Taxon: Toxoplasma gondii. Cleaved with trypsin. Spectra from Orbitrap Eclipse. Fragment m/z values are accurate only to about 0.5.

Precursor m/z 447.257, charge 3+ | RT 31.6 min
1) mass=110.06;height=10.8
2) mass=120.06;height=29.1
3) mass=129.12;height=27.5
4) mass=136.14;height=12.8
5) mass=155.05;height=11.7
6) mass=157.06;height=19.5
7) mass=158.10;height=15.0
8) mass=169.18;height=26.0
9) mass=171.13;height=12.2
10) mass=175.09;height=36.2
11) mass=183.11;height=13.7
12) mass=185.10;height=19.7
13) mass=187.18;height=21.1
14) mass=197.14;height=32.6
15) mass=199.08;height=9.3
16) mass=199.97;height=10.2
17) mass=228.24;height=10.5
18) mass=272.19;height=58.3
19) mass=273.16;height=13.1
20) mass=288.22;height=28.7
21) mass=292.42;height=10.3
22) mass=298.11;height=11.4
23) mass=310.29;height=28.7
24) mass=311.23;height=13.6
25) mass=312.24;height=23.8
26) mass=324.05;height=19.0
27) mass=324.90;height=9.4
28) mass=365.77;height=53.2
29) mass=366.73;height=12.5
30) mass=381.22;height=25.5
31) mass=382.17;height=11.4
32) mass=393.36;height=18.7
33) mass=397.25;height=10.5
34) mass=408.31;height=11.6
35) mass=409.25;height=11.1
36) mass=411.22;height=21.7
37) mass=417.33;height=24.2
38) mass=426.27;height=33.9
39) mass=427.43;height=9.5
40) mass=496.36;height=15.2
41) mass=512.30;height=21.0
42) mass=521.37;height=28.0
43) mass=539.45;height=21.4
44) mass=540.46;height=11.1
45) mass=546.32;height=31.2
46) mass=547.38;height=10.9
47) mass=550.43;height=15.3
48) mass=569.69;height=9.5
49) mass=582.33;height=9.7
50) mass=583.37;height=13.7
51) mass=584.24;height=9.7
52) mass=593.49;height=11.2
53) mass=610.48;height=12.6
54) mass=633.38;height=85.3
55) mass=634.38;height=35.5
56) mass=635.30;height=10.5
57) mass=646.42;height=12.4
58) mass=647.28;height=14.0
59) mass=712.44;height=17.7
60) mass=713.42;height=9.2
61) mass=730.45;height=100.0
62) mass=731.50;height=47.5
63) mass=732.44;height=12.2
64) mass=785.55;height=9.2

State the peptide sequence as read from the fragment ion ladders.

Precursor m/z 447.257 at 3+ works out to 1338.749 Da neutral mass.

For the y series, read from the C-terminus and start from water plus a proton (19.018):
y1 175.09: +156.07 = R
y2 288.22: +113.13 = L/I
y3 417.33: +129.11 = E
y4 546.32: +128.99 = E
y5 633.38: +87.06 = S
y6 730.45: +97.07 = P
Going from the last y ion to the whole peptide (MH+): 609.31 = residues left unassigned

b ladder, starting at 1.007 for a proton, read from the N-terminus:
b? 426.27: +425.26 = residues left unassigned
b? 539.45: +113.18 = L/I
b? 610.48: +71.03 = A

Putting the steps together: [425.26 Da]LAPSEELR. This is not a full sequence. Read L as L or I.

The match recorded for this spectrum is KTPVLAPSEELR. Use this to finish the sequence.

425.26 = KTPV (calculated 425.264)
Its calculated mass is 1338.751 Da, and the precursor gives 1338.749.

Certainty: near certain
Fragment assignments: 175.09 (y1+), 288.22 (y2+), 365.77 (y6++), 408.31 (b4-H2O+), 417.33 (y3+), 426.27 (b4+), 427.43 (b4+ M+1), 521.37 (b5-H2O+), 539.45 (b5+), 546.32 (y4+), 547.38 (y4+ M+1), 583.37 (b11++), 610.48 (b6+), 633.38 (y5+), 634.38 (y5+ M+1), 730.45 (y6+), 731.50 (y6+ M+1)